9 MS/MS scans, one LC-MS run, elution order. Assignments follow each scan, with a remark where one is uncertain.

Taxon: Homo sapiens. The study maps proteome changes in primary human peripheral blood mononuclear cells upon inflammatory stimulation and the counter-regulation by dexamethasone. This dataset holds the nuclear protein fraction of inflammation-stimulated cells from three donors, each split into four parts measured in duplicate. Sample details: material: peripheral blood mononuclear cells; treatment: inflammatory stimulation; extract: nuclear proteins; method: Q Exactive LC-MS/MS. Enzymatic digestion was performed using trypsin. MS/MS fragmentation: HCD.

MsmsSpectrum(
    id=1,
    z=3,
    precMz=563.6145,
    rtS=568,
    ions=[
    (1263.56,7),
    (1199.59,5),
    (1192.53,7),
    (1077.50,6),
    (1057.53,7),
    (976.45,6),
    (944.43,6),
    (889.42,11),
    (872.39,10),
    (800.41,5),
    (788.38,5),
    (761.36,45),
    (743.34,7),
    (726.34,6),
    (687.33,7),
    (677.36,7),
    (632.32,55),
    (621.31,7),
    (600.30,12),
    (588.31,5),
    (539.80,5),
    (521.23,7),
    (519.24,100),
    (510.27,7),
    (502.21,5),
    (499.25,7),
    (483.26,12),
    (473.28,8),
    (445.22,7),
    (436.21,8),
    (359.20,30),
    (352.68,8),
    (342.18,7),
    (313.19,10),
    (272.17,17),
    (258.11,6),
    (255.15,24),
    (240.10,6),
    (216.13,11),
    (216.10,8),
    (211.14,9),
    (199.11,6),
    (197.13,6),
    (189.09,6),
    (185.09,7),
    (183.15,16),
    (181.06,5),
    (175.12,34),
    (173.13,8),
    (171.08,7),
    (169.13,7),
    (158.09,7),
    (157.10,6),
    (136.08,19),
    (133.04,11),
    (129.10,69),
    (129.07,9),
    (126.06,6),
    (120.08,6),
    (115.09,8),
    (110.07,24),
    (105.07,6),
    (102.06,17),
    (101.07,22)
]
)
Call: LPSKADTSQEIC[+57.0215]SPR
Chance of being right: 99%
Lower-ranked matches: none close
Share of listed intensity explained: 66% | Protein match: Nuclear pore complex protein Nup98-Nup96 (NUP98, P52948) | Location: 1016-1030 | Taxon: Homo sapiens | Order not shown by the fragments: S3-K4
Ions assigned: 101.07 [imm(Q)], 102.06 [imm(E)], 133.04 [imm(C(cam))], 157.10 [int PS-28], 158.09 [y1-17], 171.08 [int TS-18], 175.12 [y1], 183.15 [a2], 185.09 [int PS], 189.09 [int TS], 211.14 [b2], 216.10 [int SQ], 216.13 [int SK], 240.10 [int QE-18], 255.15 [y2-17], 258.11 [int QE], 272.17 [y2], 313.19 [int PSK], 342.18 [y3-17], 359.20 [y3], 436.21 [y7-18^2+], 499.25 [int PSKAD], 502.21 [y4-17], 519.24 [y4], 600.30 [int PSKADT], 632.32 [y5], 687.33 [y12-18^2+], 761.36 [y6], 788.38 [y14^2+], 800.41 [b8], 872.39 [y7-17], 889.42 [y7], 976.45 [y8], 1077.50 [y9], 1192.53 [y10], 1263.56 [y11]

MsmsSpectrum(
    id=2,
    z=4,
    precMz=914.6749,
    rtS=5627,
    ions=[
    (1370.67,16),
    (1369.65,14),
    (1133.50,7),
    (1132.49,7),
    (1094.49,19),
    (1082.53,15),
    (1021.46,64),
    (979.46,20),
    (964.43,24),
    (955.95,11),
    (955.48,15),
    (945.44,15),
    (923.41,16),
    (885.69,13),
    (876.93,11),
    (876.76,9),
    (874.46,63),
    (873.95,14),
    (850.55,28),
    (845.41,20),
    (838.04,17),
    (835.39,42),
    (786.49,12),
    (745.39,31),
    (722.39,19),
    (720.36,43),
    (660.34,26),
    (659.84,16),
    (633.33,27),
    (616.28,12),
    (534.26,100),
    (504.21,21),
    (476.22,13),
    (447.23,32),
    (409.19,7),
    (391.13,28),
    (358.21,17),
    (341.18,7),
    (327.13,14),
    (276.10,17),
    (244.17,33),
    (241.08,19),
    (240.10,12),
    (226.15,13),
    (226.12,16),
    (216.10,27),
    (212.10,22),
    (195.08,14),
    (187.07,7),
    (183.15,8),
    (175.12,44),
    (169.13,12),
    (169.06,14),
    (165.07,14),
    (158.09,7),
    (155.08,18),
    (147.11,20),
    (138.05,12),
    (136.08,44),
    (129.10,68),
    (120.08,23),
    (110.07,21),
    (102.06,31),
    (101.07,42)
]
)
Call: M[+15.9949]QDIKLPLSKGTMDDISQEEGSSQGEDSVSGSQR
Chance of being right: 90%
Lower-ranked matches: none close
Share of listed intensity explained: 44% | Protein match: Structural maintenance of chromosomes protein 1A (SMC1A, Q14683) | Location: 935-968 | Taxon: Homo sapiens | Order not shown by the fragments: M1-Q2, K5-L6, P7-D15, I16-Q24, G31-Q33
Ions assigned: 101.07 [imm(Q)], 102.06 [imm(E)], 158.09 [y1-17], 175.12 [y1], 212.10 [b2-64], 276.10 [b2], 327.13 [b3-64], 391.13 [b3], 447.23 [y4], 476.22 [a4], 504.21 [b4], 534.26 [y5], 633.33 [y6], 720.36 [y7], 745.39 [b6], 835.39 [y8], 845.41 [b15^2+], 964.43 [y9], 1021.46 [y10], 1132.49 [y11-17], 1133.50 [y11-17 iso1]

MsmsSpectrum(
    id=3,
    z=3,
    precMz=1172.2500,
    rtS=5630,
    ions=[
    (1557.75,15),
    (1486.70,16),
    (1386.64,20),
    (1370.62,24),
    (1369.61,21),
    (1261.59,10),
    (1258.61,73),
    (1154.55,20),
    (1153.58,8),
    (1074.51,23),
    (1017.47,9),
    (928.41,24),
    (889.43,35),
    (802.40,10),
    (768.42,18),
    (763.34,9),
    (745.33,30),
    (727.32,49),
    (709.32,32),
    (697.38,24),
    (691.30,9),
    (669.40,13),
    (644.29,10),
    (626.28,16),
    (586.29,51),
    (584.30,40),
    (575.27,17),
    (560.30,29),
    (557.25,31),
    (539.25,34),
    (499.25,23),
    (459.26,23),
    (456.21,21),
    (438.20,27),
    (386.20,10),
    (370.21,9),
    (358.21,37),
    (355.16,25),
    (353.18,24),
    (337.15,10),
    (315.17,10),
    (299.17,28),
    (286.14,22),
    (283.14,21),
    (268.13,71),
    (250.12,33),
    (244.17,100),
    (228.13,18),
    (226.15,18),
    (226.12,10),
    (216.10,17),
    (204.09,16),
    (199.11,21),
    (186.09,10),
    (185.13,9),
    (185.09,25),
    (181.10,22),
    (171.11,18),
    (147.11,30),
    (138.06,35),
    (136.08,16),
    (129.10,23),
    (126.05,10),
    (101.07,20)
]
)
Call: STPSTSTTPTATQPTSLGQLAVQSPGQSNQTTNPK via the M+1 peak
Chance of being right: 85%
Lower-ranked matches: none close
Share of listed intensity explained: 66% | Protein match: Pogo transposable element with ZNF domain (POGZ, Q7Z3K3) | Location: 251-285 | Taxon: Homo sapiens | Order not shown by the fragments: S1-P3, S4-T8, P9-Q13, P14-V22, G26-Q27, N29-Q30
Ions assigned: 101.07 [imm(Q)], 129.10 [y1-18], 147.11 [y1], 171.11 [int LG], 181.10 [int TP-18], 185.09 [int PS], 185.13 [int LA], 186.09 [int GQ], 199.11 [int TP], 216.10 [int QS], 226.12 [int QP], 226.15 [y2-18], 228.13 [int VQ], 244.17 [y2], 268.13 [b3-18], 283.14 [int PGQ], 286.14 [b3], 299.17 [int LGQ], 315.17 [int VQS], 355.16 [b4-18], 358.21 [y3], 370.21 [int GQLA], 386.20 [int SLGQ], 456.21 [b5-18], 459.26 [y4], 499.25 [int PTATQ], 560.30 [y5], 575.27 [int PSTSTT], 584.30 [int PTSLGQ], 586.29 [y11^2+], 644.29 [b7-18], 745.33 [b8-18], 763.34 [b8], 802.40 [y7], 889.43 [y8], 1074.51 [y10], 1154.55 [y11-17], 1258.61 [y12], 1261.59 [b13], 1386.64 [y13]

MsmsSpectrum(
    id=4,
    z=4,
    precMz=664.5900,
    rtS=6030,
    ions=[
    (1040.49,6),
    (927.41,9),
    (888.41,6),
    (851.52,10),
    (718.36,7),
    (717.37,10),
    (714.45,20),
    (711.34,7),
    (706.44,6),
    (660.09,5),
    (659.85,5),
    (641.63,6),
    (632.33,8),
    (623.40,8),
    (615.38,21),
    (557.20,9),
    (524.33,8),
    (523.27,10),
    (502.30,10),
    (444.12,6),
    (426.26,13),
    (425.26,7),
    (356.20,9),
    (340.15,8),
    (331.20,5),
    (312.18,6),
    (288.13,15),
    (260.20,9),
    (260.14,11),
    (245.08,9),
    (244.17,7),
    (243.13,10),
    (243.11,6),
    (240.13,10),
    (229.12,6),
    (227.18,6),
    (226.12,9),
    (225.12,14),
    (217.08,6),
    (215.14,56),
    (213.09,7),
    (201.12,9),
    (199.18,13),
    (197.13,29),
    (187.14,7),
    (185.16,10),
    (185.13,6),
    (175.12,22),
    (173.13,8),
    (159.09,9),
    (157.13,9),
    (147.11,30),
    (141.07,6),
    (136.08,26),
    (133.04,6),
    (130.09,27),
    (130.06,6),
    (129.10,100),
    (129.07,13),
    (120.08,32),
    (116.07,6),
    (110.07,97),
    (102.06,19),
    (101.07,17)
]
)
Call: ELDEKNC[+57.0215]QDKLETSLHVLNQIK via the M+1 peak
Chance of being right: 45%
Lower-ranked matches: ELDEKN[+0.9840]C[+57.0215]QDKLETSLHVLNQIK - 25%; ELDEKNC[+57.0215]Q[+0.9840]DKLETSLHVLNQIK - 20%
Protein match: Nesprin-2 (SYNE2, Q8WXH0) | Location: 3148-3169 | Taxon: Homo sapiens
Ions assigned, taking the likeliest candidate: 101.07 [imm(Q)], 102.06 [a1], 110.07 [imm(H)], 129.10 [y1-18], 130.09 [y1-17], 133.04 [imm(C(cam))], 147.11 [y1], 173.13 [int SL-28], 201.12 [int SL], 215.14 [a2], 217.08 [int DE-28], 225.12 [b2-18], 229.12 [int LD], 243.11 [int NQ], 243.13 [b2], 245.08 [int DE], 260.20 [y2], 340.15 [b3-18], 356.20 [int LNQ], 426.26 [y7^2+], 502.30 [y4], 615.38 [y5], 660.09 [precursor-17^4+], 711.34 [b6-18], 714.45 [y6], 718.36 [b18^3+], 851.52 [y7]

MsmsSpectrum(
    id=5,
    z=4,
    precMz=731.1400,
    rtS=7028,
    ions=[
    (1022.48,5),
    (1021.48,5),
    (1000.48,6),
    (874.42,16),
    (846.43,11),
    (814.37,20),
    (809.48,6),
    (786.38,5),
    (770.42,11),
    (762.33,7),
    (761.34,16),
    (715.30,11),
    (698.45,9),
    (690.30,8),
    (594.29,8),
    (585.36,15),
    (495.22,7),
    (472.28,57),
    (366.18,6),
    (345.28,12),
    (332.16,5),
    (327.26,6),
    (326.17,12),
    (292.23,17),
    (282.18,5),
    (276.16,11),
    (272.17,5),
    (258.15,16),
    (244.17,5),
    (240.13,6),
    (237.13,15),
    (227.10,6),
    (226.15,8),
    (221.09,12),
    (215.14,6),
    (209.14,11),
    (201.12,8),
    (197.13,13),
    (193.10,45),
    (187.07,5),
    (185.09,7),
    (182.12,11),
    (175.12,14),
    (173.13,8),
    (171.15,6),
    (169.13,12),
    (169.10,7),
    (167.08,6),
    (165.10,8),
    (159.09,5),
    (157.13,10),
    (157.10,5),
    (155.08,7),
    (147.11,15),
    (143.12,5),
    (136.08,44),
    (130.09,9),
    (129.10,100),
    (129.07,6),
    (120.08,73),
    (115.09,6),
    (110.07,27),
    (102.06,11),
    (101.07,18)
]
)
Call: GYEEVHVPALKPKPFGSEEQLLPVEK via the M+1 peak
Chance of being right: 65%
Lower-ranked matches: GYEEVHVPALKPKPFGSEEQ[+0.9840]LLPVEK - 25%
The 1 Da shift has two readings: isotope or deamidation.
Protein match: U5 small nuclear ribonucleoprotein 200 kDa helicase (SNRNP200, O75643) | Location: 441-466 | Taxon: Homo sapiens
Ions assigned, taking the likeliest candidate: 101.07 [imm(Q)], 102.06 [imm(E)], 110.07 [imm(H)], 120.08 [imm(F)], 129.10 [y1-18], 130.09 [y1-17], 136.08 [imm(Y)], 147.11 [y1], 169.10 [int PA], 169.13 [int VP-28], 193.10 [a2], 197.13 [int VP], 209.14 [int VH-28], 221.09 [b2], 226.15 [int KP], 237.13 [int VH], 258.15 [y2-18], 276.16 [y2], 282.18 [int PAL], 326.17 [int PVE], 366.18 [int EVH], 472.28 [y4], 495.22 [int EEVH], 585.36 [y5], 698.45 [y6], 715.30 [b6], 809.48 [y7-17], 814.37 [b7]

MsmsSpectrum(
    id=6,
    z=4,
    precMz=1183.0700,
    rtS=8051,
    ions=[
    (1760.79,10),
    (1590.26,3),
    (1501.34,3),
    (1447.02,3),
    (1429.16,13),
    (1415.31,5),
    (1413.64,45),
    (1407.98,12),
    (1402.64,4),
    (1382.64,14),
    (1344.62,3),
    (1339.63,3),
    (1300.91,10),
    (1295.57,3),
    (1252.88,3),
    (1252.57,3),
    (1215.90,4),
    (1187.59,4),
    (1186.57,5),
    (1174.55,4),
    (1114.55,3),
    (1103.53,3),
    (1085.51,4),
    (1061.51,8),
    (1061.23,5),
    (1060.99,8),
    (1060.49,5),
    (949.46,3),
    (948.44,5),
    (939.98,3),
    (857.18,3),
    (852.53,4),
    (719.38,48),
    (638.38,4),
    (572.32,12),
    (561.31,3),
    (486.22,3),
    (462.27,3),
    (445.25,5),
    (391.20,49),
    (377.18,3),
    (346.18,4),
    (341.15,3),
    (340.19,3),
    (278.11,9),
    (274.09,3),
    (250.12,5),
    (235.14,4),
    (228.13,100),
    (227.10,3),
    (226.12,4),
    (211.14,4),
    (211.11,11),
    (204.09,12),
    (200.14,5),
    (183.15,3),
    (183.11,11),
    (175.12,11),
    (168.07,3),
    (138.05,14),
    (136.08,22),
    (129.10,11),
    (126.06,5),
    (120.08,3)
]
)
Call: LNYVPLEKQEEERQDGGQNESFKRYEEELEINDFPQTAR via the M+1 peak
Chance of being right: 90%
Lower-ranked matches: none close
Share of listed intensity explained: 62% | Protein match: Probable ATP-dependent RNA helicase DDX46 (DDX46, Q7L014) | Location: 908-946 | Taxon: Homo sapiens | Order not shown by the fragments: L1-N2, P5-D15, G16-N19, S21-I31, N32-D33, P35-A38
Ions assigned: 120.08 [imm(F)], 136.08 [imm(Y)], 175.12 [y1], 183.15 [int PL-28], 200.14 [a2], 211.11 [b2-17], 211.14 [int PL], 226.12 [int PQ], 228.13 [b2], 250.12 [int NY-28], 278.11 [int NY], 340.19 [int PLE], 377.18 [int NYV], 391.20 [b3], 572.32 [y5], 719.38 [y6], 948.44 [y8], 1114.55 [b19^2+], 1186.57 [y19^2+], 1413.64 [y35^3+], 1429.16 [y24^2+]

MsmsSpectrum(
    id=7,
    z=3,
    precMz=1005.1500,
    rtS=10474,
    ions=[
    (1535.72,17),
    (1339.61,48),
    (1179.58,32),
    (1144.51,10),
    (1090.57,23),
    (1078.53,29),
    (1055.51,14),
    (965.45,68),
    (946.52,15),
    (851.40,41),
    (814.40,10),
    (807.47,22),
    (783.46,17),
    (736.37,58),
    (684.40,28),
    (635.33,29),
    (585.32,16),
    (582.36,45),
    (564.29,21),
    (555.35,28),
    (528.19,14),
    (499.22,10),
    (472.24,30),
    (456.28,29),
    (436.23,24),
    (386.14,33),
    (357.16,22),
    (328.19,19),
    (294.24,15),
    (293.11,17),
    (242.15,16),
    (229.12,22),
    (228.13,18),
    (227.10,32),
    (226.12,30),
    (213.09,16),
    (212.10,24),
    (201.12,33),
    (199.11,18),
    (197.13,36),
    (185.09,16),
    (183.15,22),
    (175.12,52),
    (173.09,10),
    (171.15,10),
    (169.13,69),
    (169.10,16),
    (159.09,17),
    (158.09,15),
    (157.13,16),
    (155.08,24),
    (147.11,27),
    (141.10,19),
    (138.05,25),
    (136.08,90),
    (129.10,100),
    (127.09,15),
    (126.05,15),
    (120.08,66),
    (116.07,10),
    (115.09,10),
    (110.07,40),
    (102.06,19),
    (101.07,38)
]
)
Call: DIKDLVVYENSSNPVC[+57.0215]TLNDTAQFNR via the M+1 peak
Chance of being right: 75%
Lower-ranked matches: DIKDLVVYEN[+0.9840]SSNPVC[+57.0215]TLNDTAQFNR - 10%; DIKDLVVYENSSN[+0.9840]PVC[+57.0215]TLNDTAQFNR - 5%
Protein match: NF-kappa-B-repressing factor (NKRF, O15226) | Location: 438-463 | Taxon: Homo sapiens
Ions assigned, taking the likeliest candidate: 101.07 [imm(Q)], 102.06 [imm(E)], 120.08 [imm(F)], 136.08 [imm(Y)], 155.08 [int TA-18], 158.09 [y1-17], 169.13 [int PV-28], 173.09 [int TA], 175.12 [y1], 197.13 [int PV], 201.12 [a2], 212.10 [int NP], 228.13 [int LN], 229.12 [b2], 293.11 [int YE], 328.19 [int DLV], 357.16 [int PVC[+57.0215]], 436.23 [y3], 456.28 [int KDLV], 472.24 [b4], 564.29 [y4], 585.32 [b5], 635.33 [y5], 684.40 [b6], 736.37 [y6], 783.46 [b7], 851.40 [y7], 946.52 [b8], 965.45 [y8], 1078.53 [y9], 1179.58 [y10], 1339.61 [y11], 1535.72 [y13]

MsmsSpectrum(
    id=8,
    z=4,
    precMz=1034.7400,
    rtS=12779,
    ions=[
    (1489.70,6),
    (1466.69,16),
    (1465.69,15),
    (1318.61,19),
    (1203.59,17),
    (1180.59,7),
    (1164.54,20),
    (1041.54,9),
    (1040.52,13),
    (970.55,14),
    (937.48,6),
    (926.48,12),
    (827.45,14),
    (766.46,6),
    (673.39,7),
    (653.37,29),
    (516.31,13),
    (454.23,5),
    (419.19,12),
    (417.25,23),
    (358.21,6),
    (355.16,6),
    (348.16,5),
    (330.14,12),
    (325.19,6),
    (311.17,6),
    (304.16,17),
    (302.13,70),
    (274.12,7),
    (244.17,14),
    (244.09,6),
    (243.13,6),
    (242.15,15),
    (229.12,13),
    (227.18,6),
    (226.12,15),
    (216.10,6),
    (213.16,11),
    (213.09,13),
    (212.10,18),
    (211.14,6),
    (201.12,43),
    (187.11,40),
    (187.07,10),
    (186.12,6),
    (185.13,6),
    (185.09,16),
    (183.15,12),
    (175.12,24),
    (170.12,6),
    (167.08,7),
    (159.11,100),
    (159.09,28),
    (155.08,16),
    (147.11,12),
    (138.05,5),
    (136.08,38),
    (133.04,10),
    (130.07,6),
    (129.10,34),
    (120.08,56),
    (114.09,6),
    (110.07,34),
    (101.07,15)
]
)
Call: SVDLGEDN[+0.9840]VTEQTNHIIIPSYASWFDYNC[+57.0215]IHVIER
Chance of being right: 35%
Lower-ranked matches: SVDLGEDNVTEQTN[+0.9840]HIIIPSYASWFDYNC[+57.0215]IHVIER - 30%; SVDLGEDNVTEQ[+0.9840]TNHIIIPSYASWFDYNC[+57.0215]IHVIER - 20%
The peaks do not settle the modification site.
Protein match: SWI/SNF complex subunit SMARCC1 (SMARCC1, Q92922) | Location: 434-468 | Taxon: Homo sapiens
Ions assigned, taking the likeliest candidate: 101.07 [imm(Q)], 110.07 [imm(H)], 120.08 [imm(F)], 133.04 [imm(C(cam))], 136.08 [imm(Y)], 159.09 [imm(W)], 159.11 [a2], 167.08 [int PS-18], 175.12 [y1], 183.15 [int IP-28], 185.09 [int PS], 187.07 [int GE], 187.11 [b2], 201.12 [int VT], 211.14 [int IP], 213.16 [int VI], 216.10 [int TN], 227.18 [int II], 229.12 [int DL], 243.13 [int IE], 274.12 [int SW], 302.13 [b3], 304.16 [y2], 330.14 [int PSY-18], 348.16 [int PSY], 417.25 [y3], 419.19 [int PSYA], 454.23 [b5-18], 516.31 [y4], 653.37 [y5], 766.46 [y6], 926.48 [y7], 1040.52 [y8], 1203.59 [y9], 1318.61 [y10], 1465.69 [y11], 1466.69 [y11 iso1]

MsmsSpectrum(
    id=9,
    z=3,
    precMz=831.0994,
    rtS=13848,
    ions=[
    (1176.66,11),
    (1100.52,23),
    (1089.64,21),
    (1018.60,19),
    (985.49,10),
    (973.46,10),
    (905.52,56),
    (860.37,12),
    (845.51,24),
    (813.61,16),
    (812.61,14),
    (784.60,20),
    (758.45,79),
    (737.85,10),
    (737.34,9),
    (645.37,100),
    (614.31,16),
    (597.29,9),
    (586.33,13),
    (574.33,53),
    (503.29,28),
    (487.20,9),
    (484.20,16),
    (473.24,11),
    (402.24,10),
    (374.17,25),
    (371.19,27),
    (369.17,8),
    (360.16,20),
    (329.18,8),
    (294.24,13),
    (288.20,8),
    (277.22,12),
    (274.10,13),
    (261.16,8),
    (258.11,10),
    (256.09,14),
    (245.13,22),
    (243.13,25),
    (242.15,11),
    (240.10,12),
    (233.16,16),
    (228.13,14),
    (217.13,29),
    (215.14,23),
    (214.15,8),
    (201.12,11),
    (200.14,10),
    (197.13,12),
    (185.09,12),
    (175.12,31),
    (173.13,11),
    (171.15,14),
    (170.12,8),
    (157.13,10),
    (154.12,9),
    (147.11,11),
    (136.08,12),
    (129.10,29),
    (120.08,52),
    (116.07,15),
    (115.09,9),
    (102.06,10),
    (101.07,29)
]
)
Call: N[+0.9840]GTLNIKQDDPFELFIAATNIR
Chance of being right: 99%
Lower-ranked matches: none close
Share of listed intensity explained: 67% | Protein match: RNA cytidine acetyltransferase (NAT10, Q9H0A0) | Location: 82-103 | Taxon: Homo sapiens | Order not shown by the fragments: N1-T3, L4-I6, K7-D9, P11-E13
Ions assigned: 101.07 [imm(Q)], 102.06 [imm(E)], 120.08 [imm(F)], 175.12 [y1], 197.13 [int TL-18], 200.14 [int LN-28], 215.14 [int TL], 217.13 [int PF-28], 228.13 [int LN], 233.16 [int LF-28], 243.13 [int EL], 245.13 [int PF], 256.09 [b3-18], 261.16 [int LF], 274.10 [b3], 288.20 [y2], 329.18 [int TLN], 360.16 [int DPF], 369.17 [b4-18], 374.17 [int PFE], 402.24 [y3], 484.20 [b5-17], 503.29 [y4], 574.33 [y5], 597.29 [b6-17], 614.31 [b6], 645.37 [y6], 737.34 [b13^2+], 737.85 [b13^2+ iso1], 758.45 [y7], 905.52 [y8], 985.49 [b9], 1018.60 [y9], 1100.52 [b10]